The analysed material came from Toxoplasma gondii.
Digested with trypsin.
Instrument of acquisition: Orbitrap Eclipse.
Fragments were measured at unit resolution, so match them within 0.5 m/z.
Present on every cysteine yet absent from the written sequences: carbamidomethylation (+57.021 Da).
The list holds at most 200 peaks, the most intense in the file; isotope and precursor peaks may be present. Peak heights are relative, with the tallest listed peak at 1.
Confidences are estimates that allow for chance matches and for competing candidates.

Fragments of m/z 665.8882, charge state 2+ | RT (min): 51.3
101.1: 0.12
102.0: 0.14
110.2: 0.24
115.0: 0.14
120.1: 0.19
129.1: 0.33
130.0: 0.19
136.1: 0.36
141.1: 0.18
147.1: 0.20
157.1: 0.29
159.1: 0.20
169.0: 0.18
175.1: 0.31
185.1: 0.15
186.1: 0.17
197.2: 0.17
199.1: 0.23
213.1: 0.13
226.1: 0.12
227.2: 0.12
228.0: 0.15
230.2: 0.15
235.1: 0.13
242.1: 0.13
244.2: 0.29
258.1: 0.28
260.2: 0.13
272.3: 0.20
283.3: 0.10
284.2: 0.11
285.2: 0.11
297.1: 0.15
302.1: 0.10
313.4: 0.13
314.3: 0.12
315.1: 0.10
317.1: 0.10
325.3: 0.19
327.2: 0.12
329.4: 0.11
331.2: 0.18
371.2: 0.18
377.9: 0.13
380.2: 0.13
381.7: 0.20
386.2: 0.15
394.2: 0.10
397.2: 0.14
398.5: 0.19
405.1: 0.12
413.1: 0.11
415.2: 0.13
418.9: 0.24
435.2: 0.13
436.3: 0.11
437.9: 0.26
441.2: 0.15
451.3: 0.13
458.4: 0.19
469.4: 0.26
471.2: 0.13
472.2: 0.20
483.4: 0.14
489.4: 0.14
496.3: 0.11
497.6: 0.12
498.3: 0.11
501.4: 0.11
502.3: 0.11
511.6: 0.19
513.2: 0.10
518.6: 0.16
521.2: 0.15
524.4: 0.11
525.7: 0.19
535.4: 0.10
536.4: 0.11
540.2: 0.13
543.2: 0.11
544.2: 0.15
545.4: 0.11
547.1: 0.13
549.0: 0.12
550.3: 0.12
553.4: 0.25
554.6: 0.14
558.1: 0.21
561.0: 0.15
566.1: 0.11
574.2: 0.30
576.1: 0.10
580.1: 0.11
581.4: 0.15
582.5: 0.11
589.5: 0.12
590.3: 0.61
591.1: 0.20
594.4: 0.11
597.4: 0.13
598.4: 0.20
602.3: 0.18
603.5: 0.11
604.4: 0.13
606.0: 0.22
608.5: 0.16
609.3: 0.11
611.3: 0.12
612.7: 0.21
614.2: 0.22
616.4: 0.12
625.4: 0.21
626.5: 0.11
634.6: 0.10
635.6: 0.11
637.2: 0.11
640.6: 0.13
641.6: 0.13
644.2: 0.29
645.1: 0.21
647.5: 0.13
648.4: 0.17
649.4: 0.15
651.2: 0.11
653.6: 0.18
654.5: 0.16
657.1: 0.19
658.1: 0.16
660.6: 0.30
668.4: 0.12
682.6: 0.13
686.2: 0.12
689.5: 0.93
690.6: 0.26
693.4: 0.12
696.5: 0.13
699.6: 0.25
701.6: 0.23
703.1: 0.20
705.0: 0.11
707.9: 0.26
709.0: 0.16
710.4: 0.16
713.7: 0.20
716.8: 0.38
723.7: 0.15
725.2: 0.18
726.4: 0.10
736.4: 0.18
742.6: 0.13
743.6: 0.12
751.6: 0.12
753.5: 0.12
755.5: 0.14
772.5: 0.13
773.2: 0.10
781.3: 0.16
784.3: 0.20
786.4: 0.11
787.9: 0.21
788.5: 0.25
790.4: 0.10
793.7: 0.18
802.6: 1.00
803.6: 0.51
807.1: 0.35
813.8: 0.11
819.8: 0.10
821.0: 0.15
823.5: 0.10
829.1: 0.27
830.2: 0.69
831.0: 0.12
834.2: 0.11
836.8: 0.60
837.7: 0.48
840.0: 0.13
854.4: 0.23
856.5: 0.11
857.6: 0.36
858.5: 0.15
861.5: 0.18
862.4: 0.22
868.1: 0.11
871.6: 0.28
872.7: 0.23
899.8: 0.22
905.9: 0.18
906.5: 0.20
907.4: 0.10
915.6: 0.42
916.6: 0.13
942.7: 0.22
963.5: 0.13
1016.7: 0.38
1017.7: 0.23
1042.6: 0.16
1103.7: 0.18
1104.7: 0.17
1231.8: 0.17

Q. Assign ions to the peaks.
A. 175.1 -> y1 +R | 489.4 -> y4 +QSV | 590.3 -> y5 +T | 689.5 -> y6 +V | 802.6 -> y7 +L | 915.6 -> y8 +L | 1016.7 -> y9 +T | 1103.7 -> y10 +S | 1231.8 -> y12 +GA | 157.1 -> b2 +VG | 129.1 -> a2 | 657.1 -> precursor-18^2 | 591.1 -> y5+i | 690.6 -> y6+i | 803.6 -> y7+i | 916.6 -> y8+i | 1017.7 -> y9+i

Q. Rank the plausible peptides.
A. VGASTLLVTQSVR
Confidence: 99%

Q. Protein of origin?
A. Glucose inhibited division protein A subfamily protein (TGME49_242010, S8GFK7), residues 351 to 363.

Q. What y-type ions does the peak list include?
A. y1, y4, y5, y6, y7, y8, y9, y10 and y12.

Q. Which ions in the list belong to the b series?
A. b2.